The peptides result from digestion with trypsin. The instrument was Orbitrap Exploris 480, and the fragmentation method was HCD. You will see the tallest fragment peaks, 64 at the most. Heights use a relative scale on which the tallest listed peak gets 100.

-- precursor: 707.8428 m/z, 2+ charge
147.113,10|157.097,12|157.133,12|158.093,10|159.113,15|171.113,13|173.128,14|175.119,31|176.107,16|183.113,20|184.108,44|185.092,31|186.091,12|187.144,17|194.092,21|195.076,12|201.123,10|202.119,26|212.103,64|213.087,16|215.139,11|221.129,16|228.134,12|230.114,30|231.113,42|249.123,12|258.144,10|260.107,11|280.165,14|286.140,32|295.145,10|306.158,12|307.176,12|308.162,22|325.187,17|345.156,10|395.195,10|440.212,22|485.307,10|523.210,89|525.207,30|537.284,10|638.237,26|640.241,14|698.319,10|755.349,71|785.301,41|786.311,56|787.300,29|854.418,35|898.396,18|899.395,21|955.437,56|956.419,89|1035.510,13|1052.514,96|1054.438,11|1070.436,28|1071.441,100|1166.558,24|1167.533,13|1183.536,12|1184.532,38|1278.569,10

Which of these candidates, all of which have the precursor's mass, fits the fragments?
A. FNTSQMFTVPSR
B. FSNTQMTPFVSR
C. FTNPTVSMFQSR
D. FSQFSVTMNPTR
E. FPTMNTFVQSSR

C = FTNPTVSMFQSR. The b and y ion matches total 2 for A, 1 for B, 7 for C, 2 for D and 1 for E.

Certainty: firm, 99%
Assigned peaks: 158.093 is y1-17; 175.119 is y1; 221.129 is a2; 231.113 is b2-18; 249.123 is b2; 345.156 is b3-18; 537.284 is y4; 755.349 is y6; 854.418 is y7; 1052.514 is y9; 1166.558 is y10